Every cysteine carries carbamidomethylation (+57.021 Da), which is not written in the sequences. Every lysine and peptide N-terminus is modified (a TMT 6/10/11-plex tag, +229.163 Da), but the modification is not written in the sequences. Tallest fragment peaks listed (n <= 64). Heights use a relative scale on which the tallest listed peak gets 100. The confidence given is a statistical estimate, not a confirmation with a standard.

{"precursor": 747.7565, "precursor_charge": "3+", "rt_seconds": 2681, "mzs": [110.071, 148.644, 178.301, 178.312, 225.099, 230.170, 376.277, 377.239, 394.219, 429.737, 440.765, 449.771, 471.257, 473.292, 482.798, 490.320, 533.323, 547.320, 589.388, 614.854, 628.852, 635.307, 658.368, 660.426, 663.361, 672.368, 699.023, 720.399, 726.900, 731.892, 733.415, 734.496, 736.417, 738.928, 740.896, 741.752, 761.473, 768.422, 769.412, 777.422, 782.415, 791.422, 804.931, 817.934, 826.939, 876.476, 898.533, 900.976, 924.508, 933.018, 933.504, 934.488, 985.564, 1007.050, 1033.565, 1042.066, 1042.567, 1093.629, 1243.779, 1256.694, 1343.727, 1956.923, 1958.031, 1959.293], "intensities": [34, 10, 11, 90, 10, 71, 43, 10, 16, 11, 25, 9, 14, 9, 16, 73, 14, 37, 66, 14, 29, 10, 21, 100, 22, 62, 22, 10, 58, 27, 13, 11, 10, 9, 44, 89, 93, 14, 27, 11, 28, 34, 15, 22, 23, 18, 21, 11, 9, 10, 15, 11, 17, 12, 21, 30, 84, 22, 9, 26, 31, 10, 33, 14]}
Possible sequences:
1. FKTEEYSHTAVNK (prob. 99%)
Mods: only the fixed ones | Molecular formula: C93[13C]12H164N21[15N]3O29 | Theoretical neutral mass: 2240.2410 Da | Explained intensity: 65% | Protein's organism: Arabidopsis thaliana | Precursor neutral mass: 2240.248 Da | Residues the ladder does not order: T3-E4
Fragment assignments:
376.277	y(1)
490.320	y(2)
589.388	y(3)
660.426	y(4)
761.473	y(5)
898.533	y(6)
449.771	y(6)²⁺
985.564	y(7)
933.018	y(12)²⁺
377.239	b(1)
734.496	b(2)
482.798	b(4)²⁺
1093.629	b(5)
547.320	b(5)²⁺
1256.694	b(6)
628.852	b(6)²⁺
1343.727	b(7)
672.368	b(7)²⁺
740.896	b(8)²⁺
791.422	b(9)²⁺
826.939	b(10)²⁺
876.476	b(11)²⁺
933.504	b(12)²⁺
473.292	y(2)-NH3
440.765	y(6)-H2O²⁺
924.508	y(12)-NH3²⁺
663.361	b(7)-H2O²⁺
731.892	b(8)-H2O²⁺
782.415	b(9)-H2O²⁺
817.934	b(10)-H2O²⁺
741.752	p-H2O³⁺
225.099	internal SH
110.071	Imm-H
230.170	cleaved tag

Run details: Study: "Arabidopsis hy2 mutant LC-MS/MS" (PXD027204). Biological source: Arabidopsis thaliana. Sample conditions: strain: Col-4; material: seedlings; genotype: wild type; medium: half-strength Murashige and Skoog, 1% sucrose, agar; fraction: 5. Cleavage enzyme: trypsin. Instrument: Orbitrap Fusion Lumos, HCD.